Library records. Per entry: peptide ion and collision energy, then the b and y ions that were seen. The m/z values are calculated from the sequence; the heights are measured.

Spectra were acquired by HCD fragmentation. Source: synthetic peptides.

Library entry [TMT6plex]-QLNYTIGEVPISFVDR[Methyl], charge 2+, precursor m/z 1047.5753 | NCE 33
> 189.135	100% y1
> 304.162	5% y2
> 358.229	92% b1
> 403.230	5% y3
> 471.313	54% b2
> 550.298	5% y4
> 585.356	54% b3
> 637.330	9% y5
> 748.419	43% b4
> 750.414	3% y6
> 847.467	55% y7
> 849.467	47% b5
> 946.536	29% y8
> 962.551	43% b6
> 1019.572	28% b7
> 1075.578	9% y9
> 1132.600	58% y10
> 1148.615	42% b8
> 1245.684	24% y11
> 1247.683	60% b9
> 1346.731	34% y12
> 1457.820	6% b11
> 1509.795	17% y13
> 1544.852	2% b12
> 1623.838	26% y14
> 1736.922	23% y15
> 1906.016	10% b15

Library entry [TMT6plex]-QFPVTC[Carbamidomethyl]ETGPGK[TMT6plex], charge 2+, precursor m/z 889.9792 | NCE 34
> 358.229	100% b1
> 376.276	42% y1
> 433.297	4% y2
> 505.297	77% b2
> 530.350	41% y3
> 587.371	43% y4
> 602.350	8% b3
> 688.419	24% y5
> 701.418	18% b4
> 711.368	8% y11^2+
> 802.466	14% b5
> 817.462	13% y6
> 962.497	6% b6
> 977.492	13% y7
> 1078.540	19% y8
> 1091.539	10% b7
> 1177.608	5% y9
> 1192.587	4% b8
> 1249.608	8% b9
> 1274.661	42% y10
> 1403.683	5% b11
> 1421.730	11% y11

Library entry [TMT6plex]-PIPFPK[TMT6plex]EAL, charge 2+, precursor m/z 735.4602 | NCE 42
> 327.223	10% b1
> 440.307	74% b2
> 537.360	4% b3
> 569.873	4% b6^2+
> 634.394	8% b7^2+
> 669.913	2% b8^2+
> 684.428	16% b4
> 689.440	6% y4
> 786.492	100% y5
> 933.561	11% y6
> 1030.613	47% y7
> 1143.698	2% y8

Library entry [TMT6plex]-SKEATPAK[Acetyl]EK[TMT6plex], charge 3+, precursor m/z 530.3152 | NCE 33
> 223.152	1% b2^2+
> 287.674	3% b3^2+
> 323.192	5% b4^2+
> 338.216	11% y3^2+
> 373.716	8% b5^2+
> 376.276	26% y1
> 422.260	100% y5^2+
> 445.297	9% b2
> 457.761	2% b7^2+
> 472.784	7% y6^2+
> 505.318	41% y2
> 542.814	4% b8^2+
> 574.340	13% b3
> 645.377	17% b4
> 675.424	26% y3
> 746.425	49% b5
> 843.514	34% y5
> 914.514	3% b7
> 944.561	1% y6

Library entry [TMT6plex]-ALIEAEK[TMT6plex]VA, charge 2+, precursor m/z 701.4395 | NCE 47
> 301.207	100% b1
> 414.291	81% b2
> 527.375	28% b3
> 546.381	14% y3
> 607.381	2% b7^2+
> 656.418	38% b4
> 675.424	7% y4
> 727.455	16% b5
> 746.461	7% y5
> 856.498	12% b6
> 875.504	4% y6
> 988.588	2% y7
> 1101.672	1% y8